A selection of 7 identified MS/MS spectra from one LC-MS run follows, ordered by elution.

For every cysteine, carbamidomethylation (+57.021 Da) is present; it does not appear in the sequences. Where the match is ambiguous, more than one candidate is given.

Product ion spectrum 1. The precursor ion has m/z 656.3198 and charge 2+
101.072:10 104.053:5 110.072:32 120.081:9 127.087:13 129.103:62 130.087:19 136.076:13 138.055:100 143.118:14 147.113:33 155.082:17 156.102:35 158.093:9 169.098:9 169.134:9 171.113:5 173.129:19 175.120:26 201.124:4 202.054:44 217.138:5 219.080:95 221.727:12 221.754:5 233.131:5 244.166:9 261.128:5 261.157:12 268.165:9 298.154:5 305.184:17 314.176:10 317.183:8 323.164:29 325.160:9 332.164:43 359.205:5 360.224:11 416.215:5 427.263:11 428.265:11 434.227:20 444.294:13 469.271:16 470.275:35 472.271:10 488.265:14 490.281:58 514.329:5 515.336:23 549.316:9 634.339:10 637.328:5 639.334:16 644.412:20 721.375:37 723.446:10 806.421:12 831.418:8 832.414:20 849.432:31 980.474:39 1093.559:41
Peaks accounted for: 101.072 = immonium Q, 104.053 = immonium M, 129.103 = y1-H2O, 130.087 = y1-NH3, 147.113 = y1, 155.082 = b2-CH4SO, 201.124 = y2-NH3, 219.080 = b2, 268.165 = b3-CH4SO, 305.184 = y3, 332.164 = b3, 416.215 = y4-H2O, 434.227 = y4, 634.339 = y6, 721.375 = y7, 831.418 = y8-H2O, 832.414 = y8-NH3, 849.432 = y8, 980.474 = y9, 1093.559 = y10
Sequence: AM(ox)LMQSTVESAK, very strong, 99%
Precursor mass error: +3.1 ppm
Precursor neutral mass: 1310.625 Da

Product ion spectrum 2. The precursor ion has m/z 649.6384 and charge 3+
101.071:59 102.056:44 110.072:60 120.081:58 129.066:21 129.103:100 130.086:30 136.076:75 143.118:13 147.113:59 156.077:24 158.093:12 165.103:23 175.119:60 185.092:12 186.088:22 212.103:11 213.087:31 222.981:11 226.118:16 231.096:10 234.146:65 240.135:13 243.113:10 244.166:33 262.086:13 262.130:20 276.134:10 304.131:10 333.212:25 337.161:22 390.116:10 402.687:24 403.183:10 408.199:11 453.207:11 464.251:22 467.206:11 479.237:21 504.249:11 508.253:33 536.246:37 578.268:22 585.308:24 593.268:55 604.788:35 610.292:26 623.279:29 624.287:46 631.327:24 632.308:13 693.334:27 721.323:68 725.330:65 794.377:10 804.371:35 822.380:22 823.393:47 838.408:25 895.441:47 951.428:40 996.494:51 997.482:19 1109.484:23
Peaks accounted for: 101.071 = immonium Q, 102.056 = immonium E, 129.103 = y1-H2O, 130.086 = y1-NH3, 136.076 = immonium Y, 147.113 = y1, 158.093 = internal GQ-CO, 186.088 = internal GQ, 213.087 = internal TE-H2O, 231.096 = internal TE, 234.146 = y2, 262.086 = internal TC, 304.131 = y5-NH3++, 333.212 = y3, 402.687 = b7-H2O++, 403.183 = b7-NH3++, 464.251 = y4, 467.206 = b8-H2O++, 508.253 = a4, 536.246 = b4, 593.268 = b5, 604.788 = y11-H2O++, 624.287 = y5, 693.334 = a6, 721.323 = b6, 725.330 = y6, 794.377 = a7, 804.371 = b7-H2O, 822.380 = b7, 838.408 = y7, 895.441 = y8, 951.428 = b8, 996.494 = y9, 1109.484 = b10
Sequence: RESYGQTETGLTCMVSK, very strong, 99%
Precursor mass error: +3.1 ppm
Precursor neutral mass: 1945.893 Da

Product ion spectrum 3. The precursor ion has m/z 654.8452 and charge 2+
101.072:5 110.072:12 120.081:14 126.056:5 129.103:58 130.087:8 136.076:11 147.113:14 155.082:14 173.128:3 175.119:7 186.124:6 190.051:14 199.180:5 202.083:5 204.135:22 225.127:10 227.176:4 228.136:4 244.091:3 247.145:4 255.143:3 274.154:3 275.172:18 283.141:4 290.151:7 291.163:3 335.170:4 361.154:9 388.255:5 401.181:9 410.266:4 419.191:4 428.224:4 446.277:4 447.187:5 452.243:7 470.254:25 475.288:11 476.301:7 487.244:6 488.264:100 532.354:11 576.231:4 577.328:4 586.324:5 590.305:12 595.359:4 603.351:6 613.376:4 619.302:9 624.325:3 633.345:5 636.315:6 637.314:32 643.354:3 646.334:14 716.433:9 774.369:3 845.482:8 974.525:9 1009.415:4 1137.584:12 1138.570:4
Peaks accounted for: 101.072 = immonium Q, 129.103 = y1-H2O, 130.087 = y1-NH3, 136.076 = immonium Y, 147.113 = y1, 186.124 = y2-H2O, 204.135 = y2, 275.172 = y3, 335.170 = b2, 388.255 = y4, 447.187 = b3-NH3, 475.288 = y5, 576.231 = b4-NH3, 586.324 = y6-NH3, 603.351 = y6, 646.334 = p-NH3++, 716.433 = y7, 845.482 = y8, 974.525 = y9, 1137.584 = y10
Sequence: (carb)-KYEELQSLAGK, very strong, 99%
Precursor mass error: +2.8 ppm
Precursor neutral mass: 1307.676 Da

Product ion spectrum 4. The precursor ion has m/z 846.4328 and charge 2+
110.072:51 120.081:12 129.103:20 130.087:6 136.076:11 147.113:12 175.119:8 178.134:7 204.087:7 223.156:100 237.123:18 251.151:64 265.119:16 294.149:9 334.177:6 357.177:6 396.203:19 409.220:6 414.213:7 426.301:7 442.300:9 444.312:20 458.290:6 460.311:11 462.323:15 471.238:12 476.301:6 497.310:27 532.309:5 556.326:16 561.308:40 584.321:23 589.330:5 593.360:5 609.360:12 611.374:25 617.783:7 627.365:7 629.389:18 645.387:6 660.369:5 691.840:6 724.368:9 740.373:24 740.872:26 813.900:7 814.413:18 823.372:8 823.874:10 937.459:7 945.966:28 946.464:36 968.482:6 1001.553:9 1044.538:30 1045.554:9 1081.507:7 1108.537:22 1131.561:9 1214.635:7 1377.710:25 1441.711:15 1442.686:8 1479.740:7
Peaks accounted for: 110.072 = immonium H, 129.103 = y1-H2O, 130.087 = y1-NH3, 136.076 = immonium Y, 147.113 = y1, 223.156 = a2, 251.151 = b2, 294.149 = y2, 334.177 = internal IYG, 396.203 = b3-H2O, 414.213 = b3, 471.238 = b4, 497.310 = y5-CH4SO, 556.326 = a5, 561.308 = y5, 584.321 = b5, 660.369 = y6-CH4SO, 724.368 = y6, 968.482 = b9, 1044.538 = y10-CH4SO, 1108.537 = y10, 1131.561 = b10, 1377.710 = y13-CH4SO, 1441.711 = y13
Sequence: HIYGLPTGEYPGLM(ox)K, strong, 90%
Precursor mass error: +7.2 ppm
Precursor neutral mass: 1690.851 Da

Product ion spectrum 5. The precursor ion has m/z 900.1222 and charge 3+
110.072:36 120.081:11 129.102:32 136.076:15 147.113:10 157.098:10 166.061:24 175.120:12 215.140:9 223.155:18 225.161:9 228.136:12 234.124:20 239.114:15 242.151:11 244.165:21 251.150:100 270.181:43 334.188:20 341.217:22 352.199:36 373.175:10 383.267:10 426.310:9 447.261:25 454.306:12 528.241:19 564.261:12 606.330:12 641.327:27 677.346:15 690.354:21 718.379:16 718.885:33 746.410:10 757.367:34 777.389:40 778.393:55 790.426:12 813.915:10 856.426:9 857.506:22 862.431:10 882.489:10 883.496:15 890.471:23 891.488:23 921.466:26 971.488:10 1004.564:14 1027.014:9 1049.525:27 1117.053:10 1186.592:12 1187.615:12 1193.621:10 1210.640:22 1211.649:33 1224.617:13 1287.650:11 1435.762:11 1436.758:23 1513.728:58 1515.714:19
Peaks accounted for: 110.072 = immonium H, 136.076 = immonium Y, 175.120 = y1, 223.155 = a2, 251.150 = b2, 334.188 = b3-H2O, 352.199 = b3, 564.261 = y4, 677.346 = y5, 757.367 = y12++, 790.426 = y6, 813.915 = y13++, 921.466 = y7, 971.488 = y16++, 1027.014 = y17-NH3++, 1049.525 = y8, 1117.053 = y18++, 1186.592 = y9, 1287.650 = y10, 1513.728 = y12
Sequence: LHTIYQSVELPETHQMLLQTCR selected as M+1, strong, 90%
Precursor neutral mass: 2697.345 Da (M+1 peak)

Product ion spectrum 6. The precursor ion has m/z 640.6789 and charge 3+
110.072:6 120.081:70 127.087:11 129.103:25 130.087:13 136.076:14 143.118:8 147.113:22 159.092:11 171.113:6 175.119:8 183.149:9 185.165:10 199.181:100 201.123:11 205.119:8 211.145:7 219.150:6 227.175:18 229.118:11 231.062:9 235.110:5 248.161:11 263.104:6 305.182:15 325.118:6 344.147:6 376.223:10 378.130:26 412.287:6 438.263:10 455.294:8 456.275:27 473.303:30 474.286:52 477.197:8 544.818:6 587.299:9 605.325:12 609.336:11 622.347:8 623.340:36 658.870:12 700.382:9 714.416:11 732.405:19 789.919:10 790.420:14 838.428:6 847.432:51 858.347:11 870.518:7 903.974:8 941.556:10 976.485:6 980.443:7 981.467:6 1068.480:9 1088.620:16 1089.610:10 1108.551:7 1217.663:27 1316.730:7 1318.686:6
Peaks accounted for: 120.081 = immonium F, 129.103 = y1-H2O, 130.087 = y1-NH3, 147.113 = y1, 199.181 = a2, 201.123 = internal ID-CO, 227.175 = b2, 229.118 = internal ID, 231.062 = internal DD, 235.110 = internal DF-CO, 248.161 = y2, 263.104 = internal DF, 305.182 = y3, 344.147 = internal IDD, 376.223 = y4, 378.130 = internal DDF, 477.197 = internal DDFV, 544.818 = y10++, 609.336 = y11++, 658.870 = y12++, 714.416 = y7, 732.405 = y13++, 789.919 = y14++, 790.420 = y14++ 13C, 838.428 = y15-H2O++, 847.432 = y15++, 870.518 = y8, 903.974 = y16++, 941.556 = y9, 1088.620 = y10, 1217.663 = y11, 1316.730 = y12
Sequence: LIDDFVEFARPQIAGTK, very strong, 99%
Precursor mass error: -0.2 ppm
Precursor neutral mass: 1919.015 Da

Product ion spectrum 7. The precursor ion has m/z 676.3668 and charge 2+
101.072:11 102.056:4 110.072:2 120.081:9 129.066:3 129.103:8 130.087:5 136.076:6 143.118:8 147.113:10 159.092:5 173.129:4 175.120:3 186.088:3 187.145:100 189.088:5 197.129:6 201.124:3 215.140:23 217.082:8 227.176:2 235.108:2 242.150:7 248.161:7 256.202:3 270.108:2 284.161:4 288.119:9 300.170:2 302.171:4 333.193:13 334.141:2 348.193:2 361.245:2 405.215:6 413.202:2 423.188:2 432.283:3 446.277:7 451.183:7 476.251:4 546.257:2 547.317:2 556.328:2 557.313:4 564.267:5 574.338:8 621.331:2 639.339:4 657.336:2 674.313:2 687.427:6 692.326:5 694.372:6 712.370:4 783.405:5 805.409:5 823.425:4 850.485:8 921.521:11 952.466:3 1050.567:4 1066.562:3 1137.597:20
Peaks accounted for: 101.072 = immonium Q, 102.056 = immonium E, 129.103 = y1-H2O, 130.087 = y1-NH3, 136.076 = immonium Y, 147.113 = y1, 159.092 = immonium W, 173.129 = internal LS-CO, 187.145 = a2, 189.088 = internal SE-CO, 197.129 = b2-H2O, 201.124 = internal LS, 215.140 = b2, 217.082 = internal SE, 235.108 = internal AY, 242.150 = internal IQ, 270.108 = internal SEA-H2O, 284.161 = b3-H2O, 288.119 = internal SEA, 300.170 = internal IW, 302.171 = b3, 333.193 = y2, 348.193 = internal AYI, 405.215 = internal YIQ, 413.202 = b4-H2O, 446.277 = y3, 451.183 = internal SEAY, 476.251 = internal AYIQ, 556.328 = y4-H2O, 557.313 = y4-NH3, 574.338 = y4, 687.427 = y5, 850.485 = y6, 921.521 = y7, 1050.567 = y8, 1137.597 = y9
Sequence: TLSEAYIQIWK, very strong, 99%
Precursor mass error: +0.5 ppm
Precursor neutral mass: 1350.719 Da

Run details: organism=Homo sapiens. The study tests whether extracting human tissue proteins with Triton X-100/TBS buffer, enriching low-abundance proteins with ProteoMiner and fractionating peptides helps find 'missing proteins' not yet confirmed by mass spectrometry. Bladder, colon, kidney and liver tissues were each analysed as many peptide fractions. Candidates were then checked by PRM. Experimental condition: material: liver tissue; method: LC-MS/MS, Q Exactive HF. Fragmentation used: HCD.